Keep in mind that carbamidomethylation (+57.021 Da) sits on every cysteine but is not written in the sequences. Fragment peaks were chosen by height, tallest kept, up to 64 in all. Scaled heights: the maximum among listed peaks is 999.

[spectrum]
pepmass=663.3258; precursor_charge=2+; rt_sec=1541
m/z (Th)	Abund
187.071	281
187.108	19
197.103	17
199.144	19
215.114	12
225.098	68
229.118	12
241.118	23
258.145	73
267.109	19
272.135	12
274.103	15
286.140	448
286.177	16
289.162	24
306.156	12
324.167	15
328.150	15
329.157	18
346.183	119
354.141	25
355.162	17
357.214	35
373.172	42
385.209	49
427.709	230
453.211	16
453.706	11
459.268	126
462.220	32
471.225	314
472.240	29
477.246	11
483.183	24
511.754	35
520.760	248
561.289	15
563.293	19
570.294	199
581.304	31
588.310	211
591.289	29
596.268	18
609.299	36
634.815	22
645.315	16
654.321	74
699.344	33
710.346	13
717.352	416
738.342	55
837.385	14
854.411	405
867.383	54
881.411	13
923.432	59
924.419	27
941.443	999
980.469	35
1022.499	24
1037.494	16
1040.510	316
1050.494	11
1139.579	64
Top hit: GEVVSHEELGGGR (prob. 99%)
Mods: none
Mass error: -0.1 ppm
Taxon: Chaetomium thermophilum
Specificity: one end was not made by the enzyme
Residues whose order the peaks leave open: G11-R13
Ions assigned: 187.071 b2; 187.108 internal VS; 197.103 internal SH-CO; 199.144 internal VV; 215.114 y2-NH3; 225.098 internal SH; 229.118 internal EV; 258.145 a3; 267.109 internal HE; 272.135 y3-NH3; 286.140 b3; 286.177 internal VVS; 289.162 y3; 306.156 internal VSH-H2O; 324.167 internal VSH; 329.157 y4-NH3; 346.183 y4; 354.141 internal SHE; 357.214 a4; 385.209 b4; 427.709 y8²⁺; 453.211 internal VSHE; 459.268 y5; 462.220 y9-H2O²⁺; 471.225 y9²⁺; 472.240 b5; 483.183 internal SHEE; 511.754 y10-H2O²⁺; 520.760 y10²⁺; 561.289 y11-H2O²⁺; 570.294 y11²⁺; 581.304 a6; 588.310 y6; 591.289 b6-H2O; 609.299 b6; 634.815 y12²⁺; 654.321 parent-H2O²⁺; 699.344 y7-H2O; 710.346 a7; 717.352 y7; 738.342 b7; 837.385 y8-NH3; 854.411 y8; 867.383 b8; 923.432 y9-H2O; 924.419 y9-NH3; 941.443 y9; 980.469 b9; 1022.499 y10-H2O; 1037.494 b10; 1040.510 y10; 1139.579 y11

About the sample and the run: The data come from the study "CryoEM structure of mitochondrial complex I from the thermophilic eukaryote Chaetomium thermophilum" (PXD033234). Species: Thermochaetoides thermophila. Recorded for this sample: material: purified mitochondrial complex I. The protease here was trypsin. The measurements used Orbitrap Fusion Lumos as the mass spectrometer and HCD for fragmentation.